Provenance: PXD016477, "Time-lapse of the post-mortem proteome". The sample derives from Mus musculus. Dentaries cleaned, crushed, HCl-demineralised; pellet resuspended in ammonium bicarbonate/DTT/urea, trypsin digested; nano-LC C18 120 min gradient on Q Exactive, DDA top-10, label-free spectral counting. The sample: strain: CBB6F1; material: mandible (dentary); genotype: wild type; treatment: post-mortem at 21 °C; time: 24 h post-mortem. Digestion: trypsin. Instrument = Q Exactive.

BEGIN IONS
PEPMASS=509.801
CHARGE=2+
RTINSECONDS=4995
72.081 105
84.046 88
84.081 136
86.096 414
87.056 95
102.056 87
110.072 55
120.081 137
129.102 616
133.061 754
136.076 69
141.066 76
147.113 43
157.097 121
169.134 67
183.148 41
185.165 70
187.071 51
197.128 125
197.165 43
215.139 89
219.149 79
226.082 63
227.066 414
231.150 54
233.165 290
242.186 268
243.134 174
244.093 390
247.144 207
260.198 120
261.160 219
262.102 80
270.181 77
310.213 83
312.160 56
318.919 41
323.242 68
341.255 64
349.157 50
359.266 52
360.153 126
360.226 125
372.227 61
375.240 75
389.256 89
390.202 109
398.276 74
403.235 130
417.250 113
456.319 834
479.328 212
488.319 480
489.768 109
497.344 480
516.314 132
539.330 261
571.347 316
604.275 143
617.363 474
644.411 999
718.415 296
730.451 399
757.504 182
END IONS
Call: GVLKVFLEN (confidence 99%)
Molecular formula: C48H79N11O13
Monoisotopic mass: 1017.5859 Da
Share of listed intensity explained: 49%
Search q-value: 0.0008
Precursor neutral mass: 1017.587 Da
Specificity: one end was not made by the enzyme
Residues the ladder does not order: G1-V2
Assigned peaks: [(72.08, "immonium V"), (84.08, "immonium K-NH3"), (86.10, "immonium L/I"), (87.06, "immonium N"), (102.06, "immonium E"), (120.08, "immonium F"), (129.10, "a2"), (133.06, "y1"), (157.10, "b2"), (242.19, "a3"), (244.09, "y2-H2O"), (262.10, "y2"), (270.18, "b3"), (341.26, "VLK internal"), (360.23, "VFL internal"), (375.24, "KVF internal"), (390.20, "FLE internal"), (398.28, "b4"), (479.33, "b5-H2O"), (488.32, "LKVF internal"), (497.34, "b5"), (644.41, "b6"), (757.50, "b7")]